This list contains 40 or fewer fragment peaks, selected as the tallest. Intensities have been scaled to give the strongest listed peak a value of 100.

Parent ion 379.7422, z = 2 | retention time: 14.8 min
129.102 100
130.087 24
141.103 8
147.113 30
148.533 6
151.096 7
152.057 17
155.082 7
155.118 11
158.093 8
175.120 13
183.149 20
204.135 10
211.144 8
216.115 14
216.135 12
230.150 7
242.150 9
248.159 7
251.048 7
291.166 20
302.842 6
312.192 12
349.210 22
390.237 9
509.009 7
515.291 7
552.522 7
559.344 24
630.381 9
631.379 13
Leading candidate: KAPITTK
Reliability: near certain
Formula: C34H63N9O10; Monoisotopic mass: 757.4698 Da; Mass error: +0.1 ppm; Cleavages seen: 5 of 6; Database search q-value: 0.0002; Measured neutral mass: 757.470 Da
Ion assignments: 129.102: y1-H2O, 130.087: y1-NH3, 147.113: y1, 230.150: y2-H2O, 248.159: y2, 312.192: int(PIT), 349.210: y3, 559.344: y5, 630.381: y6

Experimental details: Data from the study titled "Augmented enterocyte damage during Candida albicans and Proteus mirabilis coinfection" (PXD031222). The study's record names Candida albicans and Proteus mirabilis HI4320. enzyme=trypsin. The mass spectrometer was Q Exactive HF.